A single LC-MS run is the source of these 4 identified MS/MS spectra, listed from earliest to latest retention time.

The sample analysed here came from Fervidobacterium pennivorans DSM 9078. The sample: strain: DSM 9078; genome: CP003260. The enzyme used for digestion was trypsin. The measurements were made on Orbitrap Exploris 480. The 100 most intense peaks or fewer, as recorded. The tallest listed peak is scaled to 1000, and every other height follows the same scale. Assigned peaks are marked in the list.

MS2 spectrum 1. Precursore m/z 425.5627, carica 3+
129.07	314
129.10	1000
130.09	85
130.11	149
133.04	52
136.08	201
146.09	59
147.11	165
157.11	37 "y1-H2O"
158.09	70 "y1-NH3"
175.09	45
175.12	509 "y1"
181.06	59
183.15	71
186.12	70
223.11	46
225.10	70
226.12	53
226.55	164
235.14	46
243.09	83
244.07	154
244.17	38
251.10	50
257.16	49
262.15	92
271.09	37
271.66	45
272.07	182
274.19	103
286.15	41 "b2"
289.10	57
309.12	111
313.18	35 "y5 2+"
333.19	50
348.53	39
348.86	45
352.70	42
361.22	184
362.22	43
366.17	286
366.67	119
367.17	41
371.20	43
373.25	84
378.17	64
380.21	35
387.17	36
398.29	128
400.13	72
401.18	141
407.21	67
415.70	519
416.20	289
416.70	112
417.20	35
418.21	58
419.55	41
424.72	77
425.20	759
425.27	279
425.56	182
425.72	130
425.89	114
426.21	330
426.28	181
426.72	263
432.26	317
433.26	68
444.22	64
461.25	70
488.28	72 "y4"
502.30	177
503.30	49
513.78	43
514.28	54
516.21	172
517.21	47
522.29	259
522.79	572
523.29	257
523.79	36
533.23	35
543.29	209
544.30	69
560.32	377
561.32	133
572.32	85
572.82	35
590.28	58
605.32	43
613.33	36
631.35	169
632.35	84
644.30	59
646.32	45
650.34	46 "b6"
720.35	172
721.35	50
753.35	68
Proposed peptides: {"REIGHGHLAER": "90%"}
Matched intensity: 6%; Observed mass: 1273.666 Da

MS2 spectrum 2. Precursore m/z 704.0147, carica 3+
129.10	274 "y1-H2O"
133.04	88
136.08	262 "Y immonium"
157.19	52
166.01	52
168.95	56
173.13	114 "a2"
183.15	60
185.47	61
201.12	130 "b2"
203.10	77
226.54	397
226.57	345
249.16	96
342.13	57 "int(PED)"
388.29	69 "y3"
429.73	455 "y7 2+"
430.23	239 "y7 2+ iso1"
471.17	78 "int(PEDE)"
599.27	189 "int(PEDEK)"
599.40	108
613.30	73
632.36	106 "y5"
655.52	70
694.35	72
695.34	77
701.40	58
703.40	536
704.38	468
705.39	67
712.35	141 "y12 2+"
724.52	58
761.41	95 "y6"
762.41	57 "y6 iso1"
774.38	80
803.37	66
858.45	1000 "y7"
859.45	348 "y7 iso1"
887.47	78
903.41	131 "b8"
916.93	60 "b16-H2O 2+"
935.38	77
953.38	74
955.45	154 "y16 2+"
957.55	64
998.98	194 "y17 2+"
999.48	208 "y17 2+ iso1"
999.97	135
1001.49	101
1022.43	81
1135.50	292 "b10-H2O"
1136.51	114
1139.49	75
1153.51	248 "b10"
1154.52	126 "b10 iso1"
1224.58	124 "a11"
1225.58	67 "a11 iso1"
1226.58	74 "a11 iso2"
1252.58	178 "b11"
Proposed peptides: {"ISSNERTDYSVPEDEKIK": "99%"}
Matched intensity: 59%; Observed mass: 2109.022 Da

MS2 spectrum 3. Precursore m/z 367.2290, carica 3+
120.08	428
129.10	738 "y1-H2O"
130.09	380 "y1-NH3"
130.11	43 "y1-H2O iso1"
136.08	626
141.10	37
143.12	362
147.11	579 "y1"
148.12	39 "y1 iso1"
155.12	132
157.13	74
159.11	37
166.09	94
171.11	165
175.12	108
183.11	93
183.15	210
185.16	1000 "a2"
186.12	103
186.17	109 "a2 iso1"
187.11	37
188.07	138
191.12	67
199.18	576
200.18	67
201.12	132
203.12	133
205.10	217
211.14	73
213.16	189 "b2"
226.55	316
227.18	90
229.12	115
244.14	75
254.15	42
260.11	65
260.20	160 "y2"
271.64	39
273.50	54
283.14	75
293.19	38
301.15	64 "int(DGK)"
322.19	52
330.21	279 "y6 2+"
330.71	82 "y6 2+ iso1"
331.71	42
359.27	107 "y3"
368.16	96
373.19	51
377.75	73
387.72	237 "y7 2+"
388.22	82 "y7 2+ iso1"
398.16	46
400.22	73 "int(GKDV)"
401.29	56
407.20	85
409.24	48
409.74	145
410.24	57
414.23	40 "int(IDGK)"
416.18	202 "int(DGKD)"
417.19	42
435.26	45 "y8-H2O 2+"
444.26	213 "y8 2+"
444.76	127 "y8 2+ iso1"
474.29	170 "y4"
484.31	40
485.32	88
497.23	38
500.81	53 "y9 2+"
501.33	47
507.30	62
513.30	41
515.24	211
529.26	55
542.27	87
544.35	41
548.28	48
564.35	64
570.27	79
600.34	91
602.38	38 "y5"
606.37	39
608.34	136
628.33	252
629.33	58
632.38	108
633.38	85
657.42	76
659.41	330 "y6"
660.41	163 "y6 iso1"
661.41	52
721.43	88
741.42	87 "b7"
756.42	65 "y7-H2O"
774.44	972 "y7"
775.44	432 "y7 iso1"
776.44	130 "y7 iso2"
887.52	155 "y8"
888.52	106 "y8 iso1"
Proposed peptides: {"VIIDGKDVLK": "99%"}
Matched intensity: 50%; Observed mass: 1098.665 Da

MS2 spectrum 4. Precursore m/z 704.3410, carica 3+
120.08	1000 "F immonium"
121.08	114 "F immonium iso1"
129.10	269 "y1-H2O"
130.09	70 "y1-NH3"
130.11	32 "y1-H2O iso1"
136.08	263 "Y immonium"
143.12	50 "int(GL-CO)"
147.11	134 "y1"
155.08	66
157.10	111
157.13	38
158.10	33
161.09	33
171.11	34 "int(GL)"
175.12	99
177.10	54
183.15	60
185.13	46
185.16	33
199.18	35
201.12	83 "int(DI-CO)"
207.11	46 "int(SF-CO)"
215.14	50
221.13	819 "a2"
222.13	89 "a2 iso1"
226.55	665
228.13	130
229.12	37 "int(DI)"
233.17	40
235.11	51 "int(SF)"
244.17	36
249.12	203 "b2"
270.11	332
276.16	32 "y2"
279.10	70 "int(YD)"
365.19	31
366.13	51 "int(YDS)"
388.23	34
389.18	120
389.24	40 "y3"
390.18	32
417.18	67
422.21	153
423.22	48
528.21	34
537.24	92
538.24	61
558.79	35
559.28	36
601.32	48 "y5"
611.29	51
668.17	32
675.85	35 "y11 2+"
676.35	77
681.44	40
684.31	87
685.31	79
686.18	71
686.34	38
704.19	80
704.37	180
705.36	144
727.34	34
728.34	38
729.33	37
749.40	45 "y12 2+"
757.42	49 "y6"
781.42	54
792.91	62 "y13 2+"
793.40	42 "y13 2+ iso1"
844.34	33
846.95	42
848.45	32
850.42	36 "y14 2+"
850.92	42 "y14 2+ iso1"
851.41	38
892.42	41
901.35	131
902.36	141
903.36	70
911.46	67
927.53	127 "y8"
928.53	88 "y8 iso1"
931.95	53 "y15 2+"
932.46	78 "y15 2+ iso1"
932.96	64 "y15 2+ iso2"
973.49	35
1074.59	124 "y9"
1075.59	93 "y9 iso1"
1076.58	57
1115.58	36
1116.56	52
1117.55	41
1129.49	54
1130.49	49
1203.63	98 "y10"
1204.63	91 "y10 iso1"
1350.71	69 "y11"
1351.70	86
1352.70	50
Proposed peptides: {"TFYDSFFEFGLRPDIEK": "99%"}
Matched intensity: 50%; Observed mass: 2110.001 Da